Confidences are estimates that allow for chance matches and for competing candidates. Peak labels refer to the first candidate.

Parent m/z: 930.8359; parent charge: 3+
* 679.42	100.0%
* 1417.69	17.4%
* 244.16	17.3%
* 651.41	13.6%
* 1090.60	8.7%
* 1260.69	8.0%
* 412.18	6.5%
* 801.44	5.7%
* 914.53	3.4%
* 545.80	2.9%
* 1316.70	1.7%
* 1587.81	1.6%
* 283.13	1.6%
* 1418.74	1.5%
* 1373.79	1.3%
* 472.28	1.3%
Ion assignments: b6 at 679.42, y13 at 1417.69, y2 at 244.16, b10 at 1090.60, b12 at 1260.69, PGQE internal at 412.18, y7 at 801.44, y8 at 914.53, b10^2+ at 545.80, y12 at 1316.70, y15 at 1587.81, b13 at 1373.79, y4 at 472.28
Assignment: AQRPLIPGQELGITSDEALSLEDLPK
Probability: 90%
Modifications: none
Molecular formula: C122H204N32O42
Theoretical neutral mass: 2789.4811 Da
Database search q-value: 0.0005
Protein: Glutathione reductase (COLO4_20266, A0A1R3J0S5)
Location: 176-201
Species: Corchorus olitorius

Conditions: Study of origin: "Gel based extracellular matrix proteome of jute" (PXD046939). The sample originates from Corchorus olitorius. The study builds a reference extracellular matrix (cell wall) proteome of jute seedlings, the stem-rot-susceptible cultivar O-4. The ECM fraction was purified by mechanical disruption and CaCl2 extraction, checked for purity against crude extract and supernatants on 1-D gels, and gel bands of the enriched fraction were identified by LC-MS/MS in three biological replicates. Sample details: strain: O-4; material: seedling. Digestion enzyme: trypsin. Acquisition instrument: TripleTOF 6600.